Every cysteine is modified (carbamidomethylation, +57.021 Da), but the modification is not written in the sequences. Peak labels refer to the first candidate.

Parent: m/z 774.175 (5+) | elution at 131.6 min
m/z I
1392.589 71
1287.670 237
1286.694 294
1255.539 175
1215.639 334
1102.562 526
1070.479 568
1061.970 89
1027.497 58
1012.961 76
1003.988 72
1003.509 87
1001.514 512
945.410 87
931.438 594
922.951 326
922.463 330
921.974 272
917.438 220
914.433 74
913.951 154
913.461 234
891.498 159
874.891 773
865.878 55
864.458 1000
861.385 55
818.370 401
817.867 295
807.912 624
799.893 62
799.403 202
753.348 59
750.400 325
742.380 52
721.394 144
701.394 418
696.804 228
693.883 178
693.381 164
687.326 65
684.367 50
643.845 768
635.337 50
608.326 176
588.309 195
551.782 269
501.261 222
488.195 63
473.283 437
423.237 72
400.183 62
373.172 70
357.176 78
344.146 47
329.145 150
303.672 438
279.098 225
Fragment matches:
279.098,internal YD
329.145,internal DNV
344.146,internal DID
357.176,internal LEN
373.172,b4
400.183,b8-NH3 2+
423.237,internal ALTH
473.283,y4
488.195,b5
501.261,y8 2+
551.782,y9 2+
588.309,y5
608.326,y10 2+
635.337,y11-NH3 2+
643.845,y11 2+
684.367,y6-NH3
687.326,b7
693.381,y12 2+
693.883,y12 2+ isotope
696.804,b12 2+
701.394,y6
750.400,y13 2+
753.348,b13 2+
799.403,y14-NH3 2+
807.912,y14 2+
817.867,b14 2+
818.370,b14 2+ isotope
864.458,y7
865.878,b15-H2O 2+
874.891,b15 2+
913.461,y16-NH3 2+
921.974,y16 2+
931.438,b16 2+
945.410,b9
1001.514,y8
1003.509,y17 2+
1012.961,b17 2+
1061.970,b18-NH3 2+
1070.479,b18 2+
1102.562,y9
1215.639,y10
1255.539,b11
1286.694,y11
1392.589,b12
Best match: DSGIDKAEEYFHLENLYDIDNVALTHYIDNALR
Estimated confidence: secure
Mods: none | Molecular formula: C172H256N44O58 | Bonds covered: 23 of 32 | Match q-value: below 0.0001 | Source protein: Protein translocase subunit SecA (secA, Q8DSF0) | Protein's organism: Streptococcus mutans | Precursor neutral mass: 3865.839 Da

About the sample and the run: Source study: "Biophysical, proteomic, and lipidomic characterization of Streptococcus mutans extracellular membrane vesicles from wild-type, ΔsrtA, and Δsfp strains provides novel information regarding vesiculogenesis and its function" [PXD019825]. Organism of origin: Streptococcus mutans serotype C. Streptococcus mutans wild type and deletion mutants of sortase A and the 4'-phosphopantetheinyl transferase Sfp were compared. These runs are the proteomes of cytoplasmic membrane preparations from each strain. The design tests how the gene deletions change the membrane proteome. Proteolytic enzyme: trypsin. Acquired on Q Exactive HF.